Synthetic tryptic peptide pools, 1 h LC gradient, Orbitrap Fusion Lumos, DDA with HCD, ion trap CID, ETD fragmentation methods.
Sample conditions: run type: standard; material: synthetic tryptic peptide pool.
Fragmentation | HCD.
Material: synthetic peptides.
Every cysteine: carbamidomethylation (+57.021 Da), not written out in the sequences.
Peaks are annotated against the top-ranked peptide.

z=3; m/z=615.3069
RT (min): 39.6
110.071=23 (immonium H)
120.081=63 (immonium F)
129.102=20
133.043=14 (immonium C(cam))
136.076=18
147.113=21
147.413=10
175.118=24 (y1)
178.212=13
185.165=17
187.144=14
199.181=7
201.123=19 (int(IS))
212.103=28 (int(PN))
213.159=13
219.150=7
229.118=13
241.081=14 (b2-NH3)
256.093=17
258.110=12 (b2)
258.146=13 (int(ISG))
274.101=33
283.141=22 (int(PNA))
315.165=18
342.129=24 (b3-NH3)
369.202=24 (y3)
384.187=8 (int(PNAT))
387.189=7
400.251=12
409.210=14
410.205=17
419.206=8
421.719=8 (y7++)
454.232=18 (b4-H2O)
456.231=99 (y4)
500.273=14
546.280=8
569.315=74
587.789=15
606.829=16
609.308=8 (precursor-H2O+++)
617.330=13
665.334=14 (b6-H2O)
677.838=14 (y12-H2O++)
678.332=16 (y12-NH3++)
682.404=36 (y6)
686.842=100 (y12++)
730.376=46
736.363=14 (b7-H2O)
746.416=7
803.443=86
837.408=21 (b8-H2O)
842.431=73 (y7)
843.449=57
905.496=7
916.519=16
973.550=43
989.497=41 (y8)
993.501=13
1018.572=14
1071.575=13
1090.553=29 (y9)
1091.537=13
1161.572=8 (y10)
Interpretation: QETLPNATFCLISGHR
Chance of being right: 99%
Mods: only the fixed ones
Formula: C79H126N24O25S
Theoretical neutral mass: 1842.9047 Da
Share of listed intensity explained: 52%
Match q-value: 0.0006
Neutral mass: 1842.899 Da
Stretches of unproven order: Q1-E2, T3-L4, P5-N6, G14-H15